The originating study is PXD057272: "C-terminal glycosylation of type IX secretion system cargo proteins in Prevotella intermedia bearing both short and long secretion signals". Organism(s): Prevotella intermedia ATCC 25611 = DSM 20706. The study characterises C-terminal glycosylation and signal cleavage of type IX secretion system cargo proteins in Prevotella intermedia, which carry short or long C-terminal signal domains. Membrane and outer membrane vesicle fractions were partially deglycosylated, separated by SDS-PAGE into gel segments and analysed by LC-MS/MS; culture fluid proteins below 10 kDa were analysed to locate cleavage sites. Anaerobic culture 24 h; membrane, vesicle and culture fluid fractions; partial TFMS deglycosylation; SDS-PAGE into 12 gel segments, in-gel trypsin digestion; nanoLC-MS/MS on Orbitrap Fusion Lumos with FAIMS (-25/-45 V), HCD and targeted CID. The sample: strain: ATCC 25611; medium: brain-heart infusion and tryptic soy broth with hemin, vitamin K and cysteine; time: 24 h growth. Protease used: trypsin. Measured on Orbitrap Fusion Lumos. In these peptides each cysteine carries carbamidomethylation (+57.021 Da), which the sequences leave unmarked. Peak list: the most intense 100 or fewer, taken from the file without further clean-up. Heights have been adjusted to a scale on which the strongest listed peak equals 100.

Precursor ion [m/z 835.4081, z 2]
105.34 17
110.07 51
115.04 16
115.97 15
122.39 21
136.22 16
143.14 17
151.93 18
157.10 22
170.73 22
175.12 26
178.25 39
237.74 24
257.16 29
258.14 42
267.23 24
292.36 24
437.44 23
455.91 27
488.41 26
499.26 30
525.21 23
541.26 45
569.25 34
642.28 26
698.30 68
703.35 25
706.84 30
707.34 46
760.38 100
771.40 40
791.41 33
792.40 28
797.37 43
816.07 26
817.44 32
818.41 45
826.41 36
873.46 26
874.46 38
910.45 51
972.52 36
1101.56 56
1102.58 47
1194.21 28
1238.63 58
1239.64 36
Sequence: no reliable match
Neutral mass: 1668.802 Da